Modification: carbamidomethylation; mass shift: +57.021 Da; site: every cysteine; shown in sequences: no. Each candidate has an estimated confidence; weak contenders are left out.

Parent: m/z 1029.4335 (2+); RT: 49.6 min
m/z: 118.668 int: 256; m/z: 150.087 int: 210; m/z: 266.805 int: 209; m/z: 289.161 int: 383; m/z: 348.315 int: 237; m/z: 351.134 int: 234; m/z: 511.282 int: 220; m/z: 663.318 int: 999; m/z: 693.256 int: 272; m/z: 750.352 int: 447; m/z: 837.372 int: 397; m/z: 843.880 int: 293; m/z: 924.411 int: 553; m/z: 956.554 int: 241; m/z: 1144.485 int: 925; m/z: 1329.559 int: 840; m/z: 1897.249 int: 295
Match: GGSYGSGYGQGYSSSPGGYGGR (0.90)
Elemental formula: C87H120N26O33
Monoisotopic mass: 2056.8511 Da
Precursor error: +0.6 ppm
Cleavages seen: 7 of 21
Source protein: RRM domain-containing protein (AXG93_3617s1200, A0A176WDB5)
Species: Marchantia polymorpha
Precursor neutral mass: 2056.852 Da
Order not fixed by the main ion series: G1-Y8, G9-Q10, G11-Y12, P16-Y19, G20-R22
Annotated peaks:
m/z: 118.668 int: 256 assignment: n/a; m/z: 150.087 int: 210 assignment: n/a; m/z: 266.805 int: 209 assignment: n/a; m/z: 289.161 int: 383 assignment: y3; m/z: 348.315 int: 237 assignment: n/a; m/z: 351.134 int: 234 assignment: n/a; m/z: 511.282 int: 220 assignment: n/a; m/z: 663.318 int: 999 assignment: y7; m/z: 693.256 int: 272 assignment: n/a; m/z: 750.352 int: 447 assignment: y8; m/z: 837.372 int: 397 assignment: y9; m/z: 843.880 int: 293 assignment: n/a; m/z: 924.411 int: 553 assignment: y10; m/z: 956.554 int: 241 assignment: n/a; m/z: 1144.485 int: 925 assignment: y12; m/z: 1329.559 int: 840 assignment: y14; m/z: 1897.249 int: 295 assignment: n/a

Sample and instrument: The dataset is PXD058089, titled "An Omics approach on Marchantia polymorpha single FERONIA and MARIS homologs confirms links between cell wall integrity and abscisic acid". In terms of species, the sample is from Marchantia polymorpha. Sample details: run type: fraction series; material: thallus with rhizoids; pooled conditions: Tak-1, Tak-2, Mpfer-1, Mpmri-1; extract: strong cation exchange fractionation; fraction: SCX fraction 6. The peptides come from proteins digested with trypsin. MS/MS on Q Exactive Plus, fragmentation by HCD.